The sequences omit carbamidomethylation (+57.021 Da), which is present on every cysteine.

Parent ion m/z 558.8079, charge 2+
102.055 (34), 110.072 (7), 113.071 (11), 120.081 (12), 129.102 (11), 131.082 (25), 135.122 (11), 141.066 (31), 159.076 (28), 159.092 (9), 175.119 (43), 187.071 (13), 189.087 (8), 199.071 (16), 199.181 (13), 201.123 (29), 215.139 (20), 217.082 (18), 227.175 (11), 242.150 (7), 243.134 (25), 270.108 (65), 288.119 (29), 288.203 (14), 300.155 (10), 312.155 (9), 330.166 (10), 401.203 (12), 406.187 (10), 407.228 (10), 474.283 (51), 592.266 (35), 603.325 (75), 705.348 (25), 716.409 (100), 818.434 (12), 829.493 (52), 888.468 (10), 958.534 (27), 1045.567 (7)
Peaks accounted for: 175.119 (y1 +R), 288.203 (y2 +I), 474.283 (y3 +W), 603.325 (y4 +E), 716.409 (y5 +L), 829.493 (y6 +L), 958.534 (y7 +E), 1045.567 (y8 +S), 159.076 (b2 +AS), 288.119 (b3 +E), 401.203 (b4 +L), 141.066 (b2-H2O), 270.108 (b3-H2O), 131.082 (a2), 189.087 (SE-CO internal), 199.071 (SE-H2O internal), 199.181 (LL-CO internal), 215.139 (EL-CO internal), 217.082 (SE internal), 227.175 (LL internal), 243.134 (EL internal), 312.155 (SEL-H2O internal), 330.166 (SEL internal), 102.055 (Imm-E), 159.092 (Imm-W)
Interpretation: ASELLEWIR, probability 99%
Elemental formula: C51H81N13O15 | Calculated mass: 1115.5975 Da | Mass error: +3.3 ppm | Intensity explained: 77% | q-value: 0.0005 | Order not fixed by the main ion series: none

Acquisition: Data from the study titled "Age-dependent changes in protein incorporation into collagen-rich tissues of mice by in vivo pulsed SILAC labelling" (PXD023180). Species of origin: Mus musculus. The sample: treatment: pulsed SILAC heavy lysine diet. The proteins were cleaved with trypsin. Spectra were acquired by HCD fragmentation.